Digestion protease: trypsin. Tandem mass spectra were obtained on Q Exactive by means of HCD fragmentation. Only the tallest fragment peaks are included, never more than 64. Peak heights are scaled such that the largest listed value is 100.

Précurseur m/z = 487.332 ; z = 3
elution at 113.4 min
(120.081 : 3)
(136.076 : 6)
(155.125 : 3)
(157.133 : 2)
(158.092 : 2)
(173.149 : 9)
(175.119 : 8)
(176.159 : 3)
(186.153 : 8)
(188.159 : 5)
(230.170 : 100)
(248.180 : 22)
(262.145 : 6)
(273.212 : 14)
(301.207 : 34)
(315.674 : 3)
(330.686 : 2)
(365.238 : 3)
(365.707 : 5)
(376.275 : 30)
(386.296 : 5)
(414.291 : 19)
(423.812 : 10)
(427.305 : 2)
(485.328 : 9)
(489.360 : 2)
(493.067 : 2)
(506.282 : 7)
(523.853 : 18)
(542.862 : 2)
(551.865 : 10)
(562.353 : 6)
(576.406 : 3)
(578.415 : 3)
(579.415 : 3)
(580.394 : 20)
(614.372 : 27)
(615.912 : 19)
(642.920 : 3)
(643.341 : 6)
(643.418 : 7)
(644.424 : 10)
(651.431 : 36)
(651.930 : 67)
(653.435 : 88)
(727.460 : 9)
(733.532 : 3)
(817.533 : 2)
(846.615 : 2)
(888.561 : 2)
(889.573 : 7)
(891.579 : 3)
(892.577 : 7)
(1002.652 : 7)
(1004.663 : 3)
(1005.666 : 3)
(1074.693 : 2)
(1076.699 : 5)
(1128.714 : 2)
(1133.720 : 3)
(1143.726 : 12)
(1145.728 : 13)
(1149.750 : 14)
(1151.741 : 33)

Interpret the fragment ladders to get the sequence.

The precursor at m/z 487.332 with charge 3+ has a neutral mass of 1458.974 Da.

With water plus a proton (19.018) as the starting point, the y ladder from the C-terminus reads:
y1 376.275: +357.257 = K(+229.16)
y2 733.532: +357.257 = K(+229.16)
y3 846.615: +113.083 = L/I
Step from the final y ion to the whole peptide (MH+): 613.37 = residues left unassigned

Beginning at a proton (1.007), read the b ions from the N-terminus:
b1 301.207: +300.200 = A with the terminal +229.16
b2 414.291: +113.084 = L/I
b3 485.328: +71.037 = A
b4 614.372: +129.044 = E
b5 727.460: +113.088 = L/I
The gap from the last b ion to the whole peptide (MH+, less water) is 714.51, which corresponds to tentatively K(+229.16) + K(+229.16)

The matched peptide reads [TMT6plex]-AIAEIK[TMT6plex]K[TMT6plex] and has a calculated mass of 1458.974 Da. The ladders do not distinguish L from I.

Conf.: very likely
Could also be: [TMT6plex]-ALAEIK[TMT6plex]K[TMT6plex], long shot
Fragment ions (first sequence): 230.17 = cleaved tag | 301.21 = b1 | 376.28 = y1 | 614.37 = b4 | 580.39 = y6²⁺ | 414.29 = b2 | 523.85 = y5²⁺ | 273.21 = a1 | 423.81 = y3²⁺ | 727.46 = b5 | 485.33 = b3 | 386.30 = a2 | 733.53 = y2 | 846.62 = y3 | 542.86 = b6²⁺